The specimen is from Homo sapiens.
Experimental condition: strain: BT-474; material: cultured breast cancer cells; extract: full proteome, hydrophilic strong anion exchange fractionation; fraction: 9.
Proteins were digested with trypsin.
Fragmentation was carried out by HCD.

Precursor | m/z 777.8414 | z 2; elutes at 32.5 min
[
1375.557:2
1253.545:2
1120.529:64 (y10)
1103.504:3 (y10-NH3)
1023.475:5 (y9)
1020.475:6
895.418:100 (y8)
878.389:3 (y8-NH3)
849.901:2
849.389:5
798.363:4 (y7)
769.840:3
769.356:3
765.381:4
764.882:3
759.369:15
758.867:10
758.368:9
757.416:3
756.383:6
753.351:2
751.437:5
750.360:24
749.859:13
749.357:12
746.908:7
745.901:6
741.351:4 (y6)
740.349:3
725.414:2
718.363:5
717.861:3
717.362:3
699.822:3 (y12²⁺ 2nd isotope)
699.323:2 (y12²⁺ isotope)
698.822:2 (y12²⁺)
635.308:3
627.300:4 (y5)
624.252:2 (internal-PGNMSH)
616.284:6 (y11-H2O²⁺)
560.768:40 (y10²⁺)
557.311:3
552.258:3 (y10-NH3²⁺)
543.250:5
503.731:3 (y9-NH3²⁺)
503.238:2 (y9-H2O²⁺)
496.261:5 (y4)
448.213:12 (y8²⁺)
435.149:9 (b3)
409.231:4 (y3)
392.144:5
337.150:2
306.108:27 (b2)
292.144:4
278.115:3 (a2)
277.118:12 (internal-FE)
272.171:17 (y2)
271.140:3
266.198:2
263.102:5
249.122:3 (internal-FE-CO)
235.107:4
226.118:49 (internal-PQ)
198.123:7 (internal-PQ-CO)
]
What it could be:
1. (+43.01)-DFEPQPGNMSHPR (confidence 99%)
Modified residues: carbamylation on the N-terminus | Calculated monoisotopic mass: 1553.6681 Da | Precursor mass error: +0.1 ppm | Share of listed intensity explained: 68% | From protein: Ubiquitin carboxyl-terminal hydrolase 7 (USP7, Q93009) | Location: 1062-1074 | Species: Homo sapiens | Measured neutral mass: 1553.668 Da